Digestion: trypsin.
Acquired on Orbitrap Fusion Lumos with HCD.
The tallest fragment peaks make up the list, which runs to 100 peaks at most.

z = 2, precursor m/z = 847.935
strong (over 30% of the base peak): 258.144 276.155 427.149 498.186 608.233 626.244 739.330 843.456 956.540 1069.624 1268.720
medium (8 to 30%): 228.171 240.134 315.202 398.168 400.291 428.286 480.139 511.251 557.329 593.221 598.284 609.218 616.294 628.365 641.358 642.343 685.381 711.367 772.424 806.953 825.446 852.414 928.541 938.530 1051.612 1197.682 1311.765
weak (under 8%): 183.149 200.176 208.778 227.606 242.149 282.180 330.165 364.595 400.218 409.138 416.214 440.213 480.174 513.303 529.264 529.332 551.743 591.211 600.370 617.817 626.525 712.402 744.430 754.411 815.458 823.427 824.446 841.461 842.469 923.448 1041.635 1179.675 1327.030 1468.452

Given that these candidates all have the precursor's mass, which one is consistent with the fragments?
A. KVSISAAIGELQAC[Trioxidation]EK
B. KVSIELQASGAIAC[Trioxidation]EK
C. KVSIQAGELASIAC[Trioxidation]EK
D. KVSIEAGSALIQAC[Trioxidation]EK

Option D: KVSIEAGSALIQAC[Trioxidation]EK.

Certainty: fairly high, 90%
Matched peaks:
427.149: y3
276.155: y2
1069.624: b11
956.540: b10
258.144: y2-H2O
498.186: y4
843.456: b9
608.233: y5-H2O
1268.720: b13
739.330: y6
626.244: y5
1197.682: b12
609.218: y5-NH3
480.139: int(QAC[Trioxidation]E)
628.365: b6
557.329: b5
825.446: b9-H2O
428.286: b4
852.414: y7
928.541: a10
938.530: b10-H2O
1051.612: b11-H2O
228.171: b2
772.424: b8
685.381: b7
400.291: a4
315.202: b3
1041.635: a11
242.149: int(IQ)
923.448: y8
754.411: b8-H2O
815.458: a9
529.332: a5
409.138: y3-H2O
200.176: a2
600.370: a6
330.165: int(SIE)
1179.675: b12-H2O
480.174: y4-H2O